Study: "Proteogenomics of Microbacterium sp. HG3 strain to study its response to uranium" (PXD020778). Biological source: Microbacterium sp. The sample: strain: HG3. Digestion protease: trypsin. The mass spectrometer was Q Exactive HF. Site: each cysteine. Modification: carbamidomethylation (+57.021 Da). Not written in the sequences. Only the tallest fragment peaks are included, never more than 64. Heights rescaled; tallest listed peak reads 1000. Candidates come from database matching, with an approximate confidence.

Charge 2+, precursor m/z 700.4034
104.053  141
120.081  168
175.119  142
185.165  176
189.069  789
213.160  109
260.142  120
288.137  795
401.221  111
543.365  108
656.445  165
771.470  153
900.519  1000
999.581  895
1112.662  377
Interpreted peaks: 104.053 M immonium, 175.119 y1, 185.165 internal VL-28, 189.069 b2, 213.160 internal VL, 260.142 a3, 288.137 b3, 401.221 b4, 543.365 y5, 656.445 y6, 771.470 y7, 900.519 y8, 999.581 y9, 1112.662 y10
Possible sequences:
1. MGVLVEDLLALAR [0.99]
Mods: none
Chemical formula: C62H110N16O18S
Calculated mass: 1398.7905 Da
Mass error: +1.3 ppm
Share of listed intensity explained: 97%
Backbone bonds with an ion: 8 of 12
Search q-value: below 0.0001